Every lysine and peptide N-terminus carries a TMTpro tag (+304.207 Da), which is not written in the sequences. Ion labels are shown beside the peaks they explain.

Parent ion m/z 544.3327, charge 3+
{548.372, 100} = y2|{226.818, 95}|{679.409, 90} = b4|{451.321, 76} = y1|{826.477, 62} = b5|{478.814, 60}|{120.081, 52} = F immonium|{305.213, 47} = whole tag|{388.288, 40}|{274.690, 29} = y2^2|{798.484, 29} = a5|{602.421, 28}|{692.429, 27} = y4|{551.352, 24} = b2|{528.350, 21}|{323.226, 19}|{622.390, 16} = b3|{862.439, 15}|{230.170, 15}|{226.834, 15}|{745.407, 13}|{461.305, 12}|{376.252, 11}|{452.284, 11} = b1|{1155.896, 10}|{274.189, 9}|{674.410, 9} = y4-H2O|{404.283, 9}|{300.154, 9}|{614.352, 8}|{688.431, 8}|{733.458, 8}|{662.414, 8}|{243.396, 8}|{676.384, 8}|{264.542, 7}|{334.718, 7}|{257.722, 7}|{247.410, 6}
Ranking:
#1 FVAGFIGSPK [confident]
Formula: C66[13C]14H125N13[15N]4O18
Calculated monoisotopic mass: 1629.9740 Da
Precursor error: +1.4 ppm
Bond coverage: 8 of 9
Observed mass: 1629.976 Da

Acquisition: Proteins were subjected to digestion with trypsin. For these measurements the instrument was Orbitrap Fusion Lumos.